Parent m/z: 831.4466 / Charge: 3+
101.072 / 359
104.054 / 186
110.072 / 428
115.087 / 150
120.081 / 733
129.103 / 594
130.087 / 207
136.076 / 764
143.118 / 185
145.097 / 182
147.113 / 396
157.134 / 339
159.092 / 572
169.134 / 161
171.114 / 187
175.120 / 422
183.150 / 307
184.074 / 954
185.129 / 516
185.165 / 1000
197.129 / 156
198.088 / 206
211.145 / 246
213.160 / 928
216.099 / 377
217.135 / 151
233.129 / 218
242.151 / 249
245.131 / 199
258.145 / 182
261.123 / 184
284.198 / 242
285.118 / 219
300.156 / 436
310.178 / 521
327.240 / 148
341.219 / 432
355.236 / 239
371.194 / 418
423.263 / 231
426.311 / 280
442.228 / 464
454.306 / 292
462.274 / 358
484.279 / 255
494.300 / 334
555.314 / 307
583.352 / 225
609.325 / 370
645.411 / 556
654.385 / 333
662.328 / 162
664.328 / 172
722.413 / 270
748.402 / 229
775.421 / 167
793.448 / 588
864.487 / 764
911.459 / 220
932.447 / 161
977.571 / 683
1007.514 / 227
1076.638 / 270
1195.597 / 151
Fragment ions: Q immonium = 101.072, y1-H2O = 129.103, y1-NH3 = 130.087, Y immonium = 136.076, int GI-CO = 143.118, y1 = 147.113, int LA-CO = 157.134, int GI = 171.114, int LA = 185.129, a2 = 185.165, int SQ-H2O = 198.088, b2 = 213.160, int SQ = 216.099, int LAG = 242.151, int SAV = 258.145, b3 = 284.198, int GIE = 300.156, y2 = 310.178, b4 = 341.219, int LAGI = 355.236, int AGIE = 371.194, y3 = 423.263, a5 = 426.311, b5 = 454.306, y4 = 494.300, b6 = 583.352, y5 = 609.325, b7 = 654.385, y6 = 722.413, y7 = 793.448, y8 = 864.487, y18-NH3++ = 911.459, y9 = 977.571, y10 = 1076.638
Best match: VLAGIEASSSQSQSAVIAALDALYK - almost certain
PTMs: none; Calculated monoisotopic mass: 2491.3170 Da; Precursor error: +0.4 ppm; Explained intensity: 61%; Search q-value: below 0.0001; From protein: Glutathione S-transferase kappa (NCU01636, F5HD81); Protein positions: 98-122; Taxon: Neurospora crassa; Neutral mass: 2491.318 Da

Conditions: Organism(s): Neurospora crassa. Conditions of this sample: strain: FGSC 2489; genotype: wild type; medium: Vogel's salts, pre-grown on 2% sucrose; treatment: D-xylose; dose: 2 mM; time: 2 minute. The peptides result from digestion with trypsin. Spectrometer: Q Exactive.